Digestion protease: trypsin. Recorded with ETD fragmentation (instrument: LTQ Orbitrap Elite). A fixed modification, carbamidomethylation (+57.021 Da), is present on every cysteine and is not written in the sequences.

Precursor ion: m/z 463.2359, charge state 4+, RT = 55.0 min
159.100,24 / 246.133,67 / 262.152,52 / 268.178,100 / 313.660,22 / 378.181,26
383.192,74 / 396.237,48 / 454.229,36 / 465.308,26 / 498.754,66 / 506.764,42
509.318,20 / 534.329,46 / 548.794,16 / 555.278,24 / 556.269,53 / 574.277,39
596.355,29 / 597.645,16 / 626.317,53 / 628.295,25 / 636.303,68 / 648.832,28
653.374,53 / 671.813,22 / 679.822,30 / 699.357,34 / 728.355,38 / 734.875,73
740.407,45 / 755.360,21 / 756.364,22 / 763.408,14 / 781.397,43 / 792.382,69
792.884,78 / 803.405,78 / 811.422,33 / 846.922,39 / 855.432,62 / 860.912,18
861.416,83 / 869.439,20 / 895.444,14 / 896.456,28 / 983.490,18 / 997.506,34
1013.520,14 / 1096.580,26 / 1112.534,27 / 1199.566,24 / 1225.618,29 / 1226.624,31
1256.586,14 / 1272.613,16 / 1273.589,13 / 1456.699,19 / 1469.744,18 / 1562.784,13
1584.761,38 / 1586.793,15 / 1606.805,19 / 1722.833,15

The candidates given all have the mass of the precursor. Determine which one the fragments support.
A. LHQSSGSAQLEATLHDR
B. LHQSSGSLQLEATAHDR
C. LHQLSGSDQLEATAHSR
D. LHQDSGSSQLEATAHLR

C, LHQLSGSDQLEATAHSR. The counts of c and z ions that match are 9 for A, 8 for B, 33 for C and 10 for D.

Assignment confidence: secure, 99%
Peak assignments:
262.15  y2
159.10  z1
246.13  z2
383.19  z3
454.23  z4
555.28  z5
626.32  z6
313.66  z6^2+
755.36  z7
378.18  z7^2+
498.75  z9^2+
556.27  z10^2+
628.30  z12^2+
671.81  z13^2+
728.36  z14^2+
792.38  z15^2+
860.91  z16^2+
574.28  z16^3+
268.18  c2
396.24  c3
509.32  c4
596.36  c5
653.37  c6
740.41  c7
855.43  c8
983.49  c9
1096.58  c10
548.79  c10^2+
1225.62  c11
648.83  c12^2+
699.36  c13^2+
734.88  c14^2+
803.41  c15^2+
846.92  c16^2+
756.36  z7+1
997.51  z9+1
1112.53  z10+1
1199.57  z11+1
1256.59  z12+1
1456.70  z14+1
1584.76  z15+1
792.88  z15^2+ M+1
1226.62  c11 M+1